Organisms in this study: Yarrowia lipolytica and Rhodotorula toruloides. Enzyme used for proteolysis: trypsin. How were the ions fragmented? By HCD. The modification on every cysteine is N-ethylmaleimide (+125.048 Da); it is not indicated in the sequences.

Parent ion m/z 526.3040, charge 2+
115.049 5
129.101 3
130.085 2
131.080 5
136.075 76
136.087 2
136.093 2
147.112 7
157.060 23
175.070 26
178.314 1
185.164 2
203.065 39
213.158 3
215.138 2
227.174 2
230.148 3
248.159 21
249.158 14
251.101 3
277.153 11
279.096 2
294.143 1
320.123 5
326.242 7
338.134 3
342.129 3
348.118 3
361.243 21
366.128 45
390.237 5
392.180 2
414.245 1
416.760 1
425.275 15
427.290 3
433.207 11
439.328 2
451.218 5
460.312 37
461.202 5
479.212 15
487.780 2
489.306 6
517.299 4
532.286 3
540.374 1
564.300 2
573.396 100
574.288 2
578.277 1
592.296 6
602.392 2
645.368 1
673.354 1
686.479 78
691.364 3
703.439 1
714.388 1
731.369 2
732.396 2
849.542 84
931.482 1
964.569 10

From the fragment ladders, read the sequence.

For precursor m/z 526.3040 and charge 2+: neutral mass 1050.593 Da.

y ions, from the C-terminus, starting at water plus a proton (19.018):
y1 147.112: +128.094 = K
y2 248.159: +101.047 = T
y3 361.243: +113.084 = L/I
y4 460.312: +99.069 = V
y5 573.396: +113.084 = L/I
y6 686.479: +113.083 = L/I
y7 849.542: +163.063 = Y
y8 964.569: +115.027 = D
What remains between the final y ion and the whole peptide (MH+)? 87.03 = S

The b series goes from the N-terminus, and its starting value is a proton (1.007):
b2 203.065: +202.058 = possibly A + M, or D + S
b3 366.128: +163.063 = Y
b4 479.212: +113.084 = L/I
b5 592.296: +113.084 = L/I
b6 691.364: +99.068 = V
Remainder from the last b ion to MH+ minus water: 342.23 = unidentified residues

The peptide SDYLIVITK is the match, with a theoretical mass of 1050.596 Da. The mass differences alone cannot distinguish L from I.

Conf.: 99%
Identified fragments: 129.10 [y1-H2O] | 130.09 [y1-NH3] | 136.08 [immonium Y] | 147.11 [y1] | 175.07 [a2] | 185.16 [internal-IV-CO] | 203.07 [b2] | 213.16 [internal-IV] | 215.14 [internal-IT] | 227.17 [internal-LI] | 230.15 [y2-H2O] | 248.16 [y2] | 249.16 [internal-YL-CO] | 251.10 [internal-DY-CO] | 277.15 [internal-YL] | 279.10 [internal-DY] | 326.24 [internal-LIV] | 338.13 [a3] | 348.12 [b3-H2O] | 361.24 [y3] | 366.13 [b3] | 390.24 [internal-YLI] | 392.18 [internal-DYL] | 416.76 [y7-NH3^2+] | 425.28 [y7^2+] | 427.29 [internal-IVIT] | 439.33 [internal-LIVI] | 451.22 [a4] | 460.31 [y4] | 461.20 [b4-H2O] | 479.21 [b4] | 489.31 [internal-YLIV] | 517.30 [p-H2O^2+] | 564.30 [a5] | 573.40 [y5] | 574.29 [b5-H2O] | 592.30 [b5] | 673.35 [b6-H2O] | 686.48 [y6] | 691.36 [b6] | 849.54 [y7] | 964.57 [y8]